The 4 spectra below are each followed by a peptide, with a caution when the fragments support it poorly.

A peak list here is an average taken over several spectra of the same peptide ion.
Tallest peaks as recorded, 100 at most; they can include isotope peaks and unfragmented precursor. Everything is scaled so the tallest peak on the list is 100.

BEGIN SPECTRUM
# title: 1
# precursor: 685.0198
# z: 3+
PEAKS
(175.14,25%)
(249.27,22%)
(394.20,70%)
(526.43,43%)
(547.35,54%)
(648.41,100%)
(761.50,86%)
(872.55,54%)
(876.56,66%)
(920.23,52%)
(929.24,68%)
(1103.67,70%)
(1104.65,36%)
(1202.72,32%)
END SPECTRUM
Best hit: PVDVSDHTVTLQLTGDLDK (fairly high, 90%)
Modifications: none
Ion assignments:
* 547.35 = y5
* 648.41 = y6
* 761.50 = y7
* 1103.67 = y10
* 1202.72 = y11
* 929.24 = y17++
* 526.43 = b10++
* 872.55 = y8-NH3
* 1104.65 = y10 isotope

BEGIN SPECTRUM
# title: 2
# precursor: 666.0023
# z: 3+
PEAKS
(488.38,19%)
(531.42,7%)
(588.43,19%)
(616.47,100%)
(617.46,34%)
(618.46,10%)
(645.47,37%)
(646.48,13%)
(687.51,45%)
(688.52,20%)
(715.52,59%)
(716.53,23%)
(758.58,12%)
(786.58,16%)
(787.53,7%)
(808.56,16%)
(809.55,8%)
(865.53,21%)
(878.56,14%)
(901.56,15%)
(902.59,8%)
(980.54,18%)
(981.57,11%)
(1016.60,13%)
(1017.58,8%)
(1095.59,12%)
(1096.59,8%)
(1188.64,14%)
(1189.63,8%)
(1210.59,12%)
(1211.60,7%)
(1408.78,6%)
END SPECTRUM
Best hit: RAFIAGVADDN(deam)GYGWAIAK (high, 99%)
Modifications: deamidation on N11
Ion assignments:
* 588.43 = y5
* 645.47 = y6
* 808.56 = y7
* 865.53 = y8
* 980.54 = y9
* 1095.59 = y10
* 1210.59 = y11
* 488.38 = b4
* 616.47 = b6
* 715.52 = b7
* 786.58 = b8
* 901.56 = b9
* 1016.60 = b10
* 1188.64 = b12
* 1408.78 = b14
* 531.42 = a5
* 687.51 = a7
* 758.58 = a8
* 617.46 = b6 isotope
* 646.48 = y6 isotope
* 716.53 = b7 isotope
* 787.53 = b8 isotope
* 809.55 = y7 isotope
* 902.59 = b9 isotope
* 981.57 = y9 isotope
* 1017.58 = b10 isotope
* 1096.59 = y10 isotope
* 1189.63 = b12 isotope
* 1211.60 = y11 isotope

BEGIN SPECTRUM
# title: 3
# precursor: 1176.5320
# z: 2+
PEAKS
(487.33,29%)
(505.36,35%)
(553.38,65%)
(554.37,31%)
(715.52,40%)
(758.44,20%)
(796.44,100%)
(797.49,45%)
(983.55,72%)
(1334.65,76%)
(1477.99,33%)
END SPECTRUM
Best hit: NIVQNYDATGFFWENYDQK (low, 60%); else anything else (low, 40%)
Ion assignments:
* 553.38 = y4
* 796.44 = y6
* 715.52 = b6-NH3
* 554.37 = y4 isotope
* 797.49 = y6 isotope

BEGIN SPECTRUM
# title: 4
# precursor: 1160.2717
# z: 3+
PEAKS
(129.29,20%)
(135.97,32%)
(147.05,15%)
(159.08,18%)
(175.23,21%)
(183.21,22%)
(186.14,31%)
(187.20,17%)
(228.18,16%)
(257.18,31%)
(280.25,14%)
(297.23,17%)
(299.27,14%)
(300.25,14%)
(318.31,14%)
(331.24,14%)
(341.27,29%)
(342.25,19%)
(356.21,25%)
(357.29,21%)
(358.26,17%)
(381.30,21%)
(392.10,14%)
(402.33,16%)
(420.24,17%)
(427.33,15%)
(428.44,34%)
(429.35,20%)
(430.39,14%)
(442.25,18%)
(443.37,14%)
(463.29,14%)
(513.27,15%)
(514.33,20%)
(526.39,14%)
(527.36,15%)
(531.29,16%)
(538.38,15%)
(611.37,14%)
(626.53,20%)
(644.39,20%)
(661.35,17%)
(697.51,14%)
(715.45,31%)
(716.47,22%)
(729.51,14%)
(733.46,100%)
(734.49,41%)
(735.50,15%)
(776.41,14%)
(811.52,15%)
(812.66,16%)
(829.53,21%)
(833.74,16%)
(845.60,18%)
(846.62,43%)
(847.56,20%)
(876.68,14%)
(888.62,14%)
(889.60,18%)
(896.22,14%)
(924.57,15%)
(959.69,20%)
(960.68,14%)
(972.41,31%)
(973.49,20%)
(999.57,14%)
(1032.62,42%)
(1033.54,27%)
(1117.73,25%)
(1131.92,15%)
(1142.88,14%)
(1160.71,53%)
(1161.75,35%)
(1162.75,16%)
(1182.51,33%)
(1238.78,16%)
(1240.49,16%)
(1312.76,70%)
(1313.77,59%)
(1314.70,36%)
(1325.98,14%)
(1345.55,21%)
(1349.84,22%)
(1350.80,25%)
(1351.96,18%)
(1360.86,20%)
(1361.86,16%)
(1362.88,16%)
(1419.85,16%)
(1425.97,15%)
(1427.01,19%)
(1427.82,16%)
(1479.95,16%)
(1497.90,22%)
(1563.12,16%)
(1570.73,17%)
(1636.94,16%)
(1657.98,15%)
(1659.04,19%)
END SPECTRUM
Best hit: NAAVLYDLVISHPLEWPSLTVQWLPSESSAR (fairly high, 90%)
Modifications: none
Ion assignments:
* 175.23 = y1
* 420.24 = y4
* 733.46 = y7
* 846.62 = y8
* 1032.62 = y9
* 1360.86 = y12
* 1657.98 = y15
* 186.14 = b2
* 257.18 = b3
* 356.21 = b4
* 959.69 = b9
* 697.51 = b13++
* 402.33 = y4-H2O
* 715.45 = y7-H2O
* 829.53 = y15++ or y8-NH3
* 159.08 = imm W
* 734.49 = y7 isotope
* 847.56 = y8 isotope
* 960.68 = b9 isotope
* 1033.54 = y9 isotope
* 1361.86 = y12 isotope
* 1659.04 = y15 isotope

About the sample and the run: Taxon: Zea mays. Peptide fragmentation: HCD. Fragment masses are of low resolution, good to about 0.5 m/z.